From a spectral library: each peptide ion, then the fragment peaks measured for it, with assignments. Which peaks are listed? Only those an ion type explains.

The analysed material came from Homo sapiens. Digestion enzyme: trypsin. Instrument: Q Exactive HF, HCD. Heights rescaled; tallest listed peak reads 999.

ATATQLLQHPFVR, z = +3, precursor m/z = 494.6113
110.071 230 imm. H
120.081 118 imm. F
145.097 674 a(2)+
155.082 438 b(2)-H2O+
158.095 47 y(1)-NH3+
173.092 500 b(2)+
175.120 268 y(1)+
199.181 90 internal LL-CO
214.157 40 internal QL-CO
226.119 221 b(3)-H2O+
227.176 46 internal LL
242.150 95 internal QL
245.129 33 internal PF
259.659 100 y(4)++
283.141 147 internal ATQ-H2O
301.152 134 internal ATQ
327.167 40 b(4)-H2O+
328.188 100 y(5)++
343.197 188 internal TQL
383.704 73 y(6)-NH3++
413.569 54 y(10)+++
414.236 154 internal ATQL
421.258 73 y(3)+
448.759 190 y(7)++
501.284 43 y(4)-NH3+
505.300 275 y(8)++
518.309 999 y(4)+
560.823 318 y(9)-NH3++
569.335 88 y(9)++
611.342 38 y(10)-NH3++
619.855 301 y(10)++
646.368 115 y(11)-H2O++
646.861 60 y(11)-NH3++
655.370 847 y(5)+
783.424 524 y(6)+
896.513 511 y(7)+
1009.595 349 y(8)+
1137.649 70 y(9)+
Match confidence: secure

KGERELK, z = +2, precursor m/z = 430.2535
84.082 999 imm. K-NH3
86.097 101 imm. L/I
101.108 66 a(1)+
129.103 501 y(1)-H2O+
129.114 17 imm. R
130.087 30 y(1)-NH3+
147.113 213 y(1)+
168.113 15 b(2)-H2O+
169.097 41 b(2)-NH3+
186.124 102 b(2)+
242.187 25 y(2)-H2O+
260.198 213 y(2)+
297.159 14 b(3)-H2O+
298.141 28 b(3)-NH3+
315.171 17 b(3)+
421.248 39 precursor-H2O++
421.741 334 precursor-NH3++
545.343 135 y(4)+
674.385 92 y(5)+
713.390 16 b(6)+
731.407 429 y(6)+
Match confidence: probable